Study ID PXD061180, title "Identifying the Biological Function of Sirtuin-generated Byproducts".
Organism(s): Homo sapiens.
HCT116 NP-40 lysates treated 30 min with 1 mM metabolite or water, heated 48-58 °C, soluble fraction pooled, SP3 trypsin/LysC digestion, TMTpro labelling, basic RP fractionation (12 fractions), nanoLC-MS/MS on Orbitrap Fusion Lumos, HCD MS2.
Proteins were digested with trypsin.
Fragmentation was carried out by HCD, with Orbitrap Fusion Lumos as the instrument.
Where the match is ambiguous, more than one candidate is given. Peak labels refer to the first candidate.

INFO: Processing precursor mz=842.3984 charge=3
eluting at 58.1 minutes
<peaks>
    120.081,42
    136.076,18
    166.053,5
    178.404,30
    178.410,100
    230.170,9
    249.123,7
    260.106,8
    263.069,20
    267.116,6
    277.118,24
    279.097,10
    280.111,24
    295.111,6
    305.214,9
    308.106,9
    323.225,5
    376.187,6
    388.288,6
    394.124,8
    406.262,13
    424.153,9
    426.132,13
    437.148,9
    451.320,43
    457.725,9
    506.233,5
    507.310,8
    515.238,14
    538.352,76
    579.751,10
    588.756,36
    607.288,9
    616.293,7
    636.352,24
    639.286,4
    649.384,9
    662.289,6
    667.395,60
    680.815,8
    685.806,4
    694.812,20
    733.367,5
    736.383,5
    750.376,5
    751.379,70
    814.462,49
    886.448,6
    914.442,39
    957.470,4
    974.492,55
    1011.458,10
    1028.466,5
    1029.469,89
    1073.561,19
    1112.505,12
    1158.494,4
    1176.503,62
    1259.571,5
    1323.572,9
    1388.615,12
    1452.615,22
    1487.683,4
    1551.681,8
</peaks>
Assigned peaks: 451.320 [y1], 538.352 [y2], 667.395 [y3], 814.462 [y4], 974.492 [y5], 1073.561 [y6], 406.262 [b1], 507.310 [b2], 636.352 [b3], 751.379 [b4], 914.442 [b5], 1029.469 [b6], 1176.503 [b7], 1323.572 [b8], 1452.615 [b9], 1551.681 [b10], 649.384 [y3-H2O], 957.470 [y5-NH3], 733.367 [b4-H2O], 1011.458 [b6-H2O], 1112.505 [b7-CH4SO], 1158.494 [b7-H2O], 1259.571 [b8-CH4SO], 1388.615 [b9-CH4SO], 1487.683 [b10-CH4SO], 886.448 [a5], 249.123 [internal FE-CO], 260.106 [internal VC[+57.0215]], 263.069 [internal DM[+15.9949]], 267.116 [internal M[+15.9949]F-CO], 277.118 [internal FE], 279.097 [internal DY], 280.111 [internal C[+57.0215]F-CO], 295.111 [internal M[+15.9949]F], 308.106 [internal C[+57.0215]F], 376.187 [internal FEV], 394.124 [internal DYD], 424.153 [internal M[+15.9949]FE], 426.132 [internal YDM[+15.9949]], 437.148 [internal C[+57.0215]FE], 120.081 [imm F], 136.076 [imm Y], 305.214 [intact tag]
Call: [+304.2071]-TTEDYDM[+15.9949]FEVC[+57.0215]FESK[+304.2071] (99%)
Modified residues: a TMTpro tag on the N-terminus, oxidation on M7, carbamidomethylation on C11 and a TMTpro tag on K15 | Error: +3.9 ppm | Intensity explained: 76% | Protein: Transmembrane emp24 domain-containing protein 10 (TMED10, P49755) | Location: 98-112 | Species: Homo sapiens | Measured neutral mass: 2524.173 Da | Termini: one end was not made by the enzyme